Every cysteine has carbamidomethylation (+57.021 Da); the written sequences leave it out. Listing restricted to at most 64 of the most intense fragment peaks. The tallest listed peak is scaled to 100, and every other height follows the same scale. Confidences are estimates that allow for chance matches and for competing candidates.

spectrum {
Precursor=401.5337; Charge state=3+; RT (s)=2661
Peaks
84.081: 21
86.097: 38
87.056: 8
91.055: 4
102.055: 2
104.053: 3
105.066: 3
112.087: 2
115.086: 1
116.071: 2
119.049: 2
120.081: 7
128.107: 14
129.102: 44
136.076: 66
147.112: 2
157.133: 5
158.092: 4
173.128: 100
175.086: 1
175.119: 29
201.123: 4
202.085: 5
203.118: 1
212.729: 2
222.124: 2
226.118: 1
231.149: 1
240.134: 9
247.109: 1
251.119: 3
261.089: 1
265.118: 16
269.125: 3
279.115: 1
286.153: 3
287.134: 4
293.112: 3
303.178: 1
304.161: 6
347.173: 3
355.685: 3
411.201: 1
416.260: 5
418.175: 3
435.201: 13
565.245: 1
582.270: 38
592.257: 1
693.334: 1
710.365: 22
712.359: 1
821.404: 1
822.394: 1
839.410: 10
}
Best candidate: SIYEKFMER, probability 0.99
Mods: none
Calculated monoisotopic mass: 1201.5801 Da
Precursor error: -0.7 ppm
Backbone bonds with an ion: 7 of 8
Neutral mass: 1201.579 Da
Order not shown by the fragments: S1-I2
Annotation: 84.081: K-NH3 immonium, 86.097: L/I immonium, 102.055: E immonium, 104.053: M immonium, 112.087: R-NH3 immonium, 120.081: F immonium, 136.076: Y immonium, 158.092: y1-NH3, 173.128: a2, 175.119: y1, 201.123: b2, 251.119: internal FM-CO, 261.089: internal ME, 265.118: internal YE-CO, 279.115: internal FM, 286.153: y2-H2O, 287.134: y2-NH3, 293.112: internal YE, 304.161: y2, 347.173: y5-NH3++, 355.685: y5++, 411.201: y6-H2O++, 418.175: y3-NH3, 435.201: y3, 565.245: y4-NH3, 582.270: y4, 693.334: y5-NH3, 710.365: y5, 821.404: y6-H2O, 839.410: y6

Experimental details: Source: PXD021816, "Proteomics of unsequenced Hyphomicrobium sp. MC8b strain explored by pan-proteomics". Taxonomy: Hyphomicrobium sp. MC8b. Conditions of this sample: strain: MC8b; material: cells; medium: mineral minimal medium; time: exponential phase; genome: PRJEB40967. Proteins were subjected to digestion with trypsin. These spectra were measured on Q Exactive HF.